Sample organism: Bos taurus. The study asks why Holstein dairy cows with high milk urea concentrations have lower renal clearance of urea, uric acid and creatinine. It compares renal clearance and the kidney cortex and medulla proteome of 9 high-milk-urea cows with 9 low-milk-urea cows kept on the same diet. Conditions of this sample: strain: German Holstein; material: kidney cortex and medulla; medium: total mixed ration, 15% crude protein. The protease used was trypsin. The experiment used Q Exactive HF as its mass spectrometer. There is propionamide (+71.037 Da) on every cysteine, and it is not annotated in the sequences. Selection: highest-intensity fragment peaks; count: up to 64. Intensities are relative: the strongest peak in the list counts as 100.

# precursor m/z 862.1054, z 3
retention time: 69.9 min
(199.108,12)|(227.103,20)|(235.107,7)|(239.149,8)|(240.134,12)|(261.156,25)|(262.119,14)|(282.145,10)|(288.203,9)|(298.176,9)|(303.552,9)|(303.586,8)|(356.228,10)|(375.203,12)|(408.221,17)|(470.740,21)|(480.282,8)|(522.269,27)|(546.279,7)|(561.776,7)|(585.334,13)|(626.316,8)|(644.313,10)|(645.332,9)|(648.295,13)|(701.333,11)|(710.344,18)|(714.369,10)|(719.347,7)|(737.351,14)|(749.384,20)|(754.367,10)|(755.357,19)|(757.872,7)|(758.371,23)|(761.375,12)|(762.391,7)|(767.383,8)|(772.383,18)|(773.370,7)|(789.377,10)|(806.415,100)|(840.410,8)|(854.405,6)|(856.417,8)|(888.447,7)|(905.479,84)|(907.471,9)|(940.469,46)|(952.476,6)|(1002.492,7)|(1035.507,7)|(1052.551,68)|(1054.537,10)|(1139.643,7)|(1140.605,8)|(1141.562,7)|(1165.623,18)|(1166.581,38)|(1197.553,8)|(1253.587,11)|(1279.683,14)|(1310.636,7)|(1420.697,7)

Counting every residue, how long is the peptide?
It has 23 residues.

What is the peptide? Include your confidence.
QKVEGTEPTTSFNLFVGNLNFNK
Confidence: 99%
Competing matches: n/a

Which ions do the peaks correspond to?
y2 261.156
y3 408.221
y4 522.269
y6 749.384
y6(2+) 375.203
y7 806.415
y8 905.479
y9 1052.551
y10 1165.623
y11 1279.683
b3 356.228
b7 772.383
b13(2+) 710.344
b15(2+) 840.410
y7-17 789.377
y8-17 888.447
y9-17 1035.507
b2-18 239.149
b2-17 240.134
b6-17 626.316
b7-18 754.367
b7-17 755.357
b9-18 952.476
b12-18(2+) 644.313
b13-18(2+) 701.333
b14-18(2+) 757.872
b14-17(2+) 758.371
p-17(3+) 856.417
int. PT 199.108
int. EP 227.103
int. SF 235.107
int. FN 262.119
int. PTTSFN 648.295